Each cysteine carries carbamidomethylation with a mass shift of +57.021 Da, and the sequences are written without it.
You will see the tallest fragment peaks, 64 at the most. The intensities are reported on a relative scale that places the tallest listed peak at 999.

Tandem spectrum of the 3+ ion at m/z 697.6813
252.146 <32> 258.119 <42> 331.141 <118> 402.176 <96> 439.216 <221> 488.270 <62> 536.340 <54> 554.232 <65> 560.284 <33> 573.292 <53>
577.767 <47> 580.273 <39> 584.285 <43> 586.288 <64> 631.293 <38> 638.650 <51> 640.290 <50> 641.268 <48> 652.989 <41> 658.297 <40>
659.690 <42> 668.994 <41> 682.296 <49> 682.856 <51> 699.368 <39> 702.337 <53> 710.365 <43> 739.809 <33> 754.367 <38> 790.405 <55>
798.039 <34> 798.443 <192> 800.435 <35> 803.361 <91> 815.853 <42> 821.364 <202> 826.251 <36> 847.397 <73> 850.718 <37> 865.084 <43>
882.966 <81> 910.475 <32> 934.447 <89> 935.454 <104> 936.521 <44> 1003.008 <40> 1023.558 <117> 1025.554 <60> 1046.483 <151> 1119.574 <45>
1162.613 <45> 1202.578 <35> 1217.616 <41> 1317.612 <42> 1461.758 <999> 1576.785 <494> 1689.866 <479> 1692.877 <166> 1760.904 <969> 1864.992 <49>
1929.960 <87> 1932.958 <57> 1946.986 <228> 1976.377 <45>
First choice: SGWAIDPFGHSPTMAYLLK - confident
Elemental formula: C98H143N23O26S
Precursor mass error: -3.6 ppm
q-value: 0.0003
From protein: Alpha-mannosidase 2 (Man2a1, P27046)
Protein positions: 283-301
Taxon: Mus musculus
Order not shown by the fragments: S1-G2, F8-H10, P12-A15, Y16-K19
Interpreted peaks:
  331.14 b3
  402.18 b4
  536.34 y4
  682.86 y12++
  936.52 y8
  1023.56 y9
  1461.76 y13
  1576.79 y14
  1689.87 y15
  1760.90 y16
  1929.96 y17-NH3
  1946.99 y17

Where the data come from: Organism of origin: Mus musculus. Experimental condition: material: sperm from caudal epididymis; time: 8 weeks old; multiplexed genotypes: Tmem232 knockout and wild type. Digestion protease: trypsin. Spectra were acquired on timsTOF Pro. Fragment m/z values are singly charged equivalents where a charge could be assigned, and as recorded otherwise.